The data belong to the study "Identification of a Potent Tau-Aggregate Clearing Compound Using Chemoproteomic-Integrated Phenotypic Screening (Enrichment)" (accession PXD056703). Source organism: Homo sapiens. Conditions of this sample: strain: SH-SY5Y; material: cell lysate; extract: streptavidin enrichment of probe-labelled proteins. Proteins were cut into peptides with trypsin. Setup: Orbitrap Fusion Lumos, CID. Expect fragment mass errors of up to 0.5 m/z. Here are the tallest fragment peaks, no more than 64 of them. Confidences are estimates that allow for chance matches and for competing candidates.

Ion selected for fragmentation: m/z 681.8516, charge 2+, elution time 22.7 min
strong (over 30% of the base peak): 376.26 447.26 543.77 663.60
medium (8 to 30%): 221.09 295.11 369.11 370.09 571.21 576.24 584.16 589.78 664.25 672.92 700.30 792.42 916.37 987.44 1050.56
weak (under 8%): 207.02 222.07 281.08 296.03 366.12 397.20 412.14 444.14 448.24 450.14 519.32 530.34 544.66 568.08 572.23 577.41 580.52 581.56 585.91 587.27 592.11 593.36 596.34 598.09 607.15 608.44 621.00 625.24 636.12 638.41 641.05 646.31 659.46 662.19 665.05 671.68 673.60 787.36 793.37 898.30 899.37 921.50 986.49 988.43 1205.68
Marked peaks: 376.26 y_1 +K[+229.1629], 447.26 y_2 +A, 576.24 y_3 +E, 663.60 y_4 +S, 792.42 y_5 +E, 921.50 y_6 +E, 1050.56 y_7 +E, 589.78 y_8++ +Q, 571.21 b_5, 700.30 b_6 +E, 787.36 b_7 +S, 916.37 b_8 +E, 987.44 b_9 +A, 646.31 y_4-NH3, 295.11 b_3-H2O, 898.30 b_8-H2O, 672.92 parent-H2O++, 448.24 y_2 M+1, 577.41 y_3 M+1, 793.37 y_5 M+1, 988.43 b_9 M+1
Interpretation: LAQEEESEAK[+229.1629]
Assignment confidence: confident
Close rivals: -
PTMs: a TMT 6/10/11-plex tag on K10
Calculated mass: 1361.6877 Da
Error: +0.7 ppm
Matched intensity: 48%
Protein match: Pescadillo homolog (PES1, O00541)
Location: 524-533
Organism: Homo sapiens
Order not fixed by the main ion series: L1-A2